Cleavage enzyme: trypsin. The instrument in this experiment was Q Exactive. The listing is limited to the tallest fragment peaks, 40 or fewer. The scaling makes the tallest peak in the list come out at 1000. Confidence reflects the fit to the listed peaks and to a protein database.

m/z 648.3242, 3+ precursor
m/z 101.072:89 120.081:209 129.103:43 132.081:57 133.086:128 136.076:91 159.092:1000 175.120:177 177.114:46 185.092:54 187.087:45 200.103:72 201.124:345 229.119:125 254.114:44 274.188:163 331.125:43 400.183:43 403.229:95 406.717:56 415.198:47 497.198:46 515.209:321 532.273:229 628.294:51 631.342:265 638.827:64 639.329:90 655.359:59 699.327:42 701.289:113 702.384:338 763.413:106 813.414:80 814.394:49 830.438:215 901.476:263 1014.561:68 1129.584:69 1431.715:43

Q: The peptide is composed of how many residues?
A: Length: 17 residues.

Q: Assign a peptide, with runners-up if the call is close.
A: {"DIWPSSQDIAQAVEEVR": 0.99}

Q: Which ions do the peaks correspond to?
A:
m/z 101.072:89[immonium Q] 120.081:209[n/a] 129.103:43[n/a] 132.081:57[n/a] 133.086:128[n/a] 136.076:91[n/a] 159.092:1000[immonium W] 175.120:177[y(1)] 177.114:46[n/a] 185.092:54[internal PS] 187.087:45[n/a] 200.103:72[internal AQ] 201.124:345[a(2)] 229.119:125[b(2)] 254.114:44[n/a] 274.188:163[y(2)] 331.125:43[internal SQD] 400.183:43[internal PSSQ] 403.229:95[y(3)] 406.717:56[y(7)-H2O(2+)] 415.198:47[b(3)] 497.198:46[n/a] 515.209:321[internal PSSQD] 532.273:229[y(4)] 628.294:51[internal PSSQDI] 631.342:265[y(5)] 638.827:64[n/a] 639.329:90[n/a] 655.359:59[n/a] 699.327:42[n/a] 701.289:113[n/a] 702.384:338[y(6)] 763.413:106[n/a] 813.414:80[y(7)-NH3] 814.394:49[n/a] 830.438:215[y(7)] 901.476:263[y(8)] 1014.561:68[y(9)] 1129.584:69[y(10)] 1431.715:43[y(13)]

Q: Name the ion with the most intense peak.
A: m/z 159.092 is identified as immonium W, representing the immonium ion of tryptophan.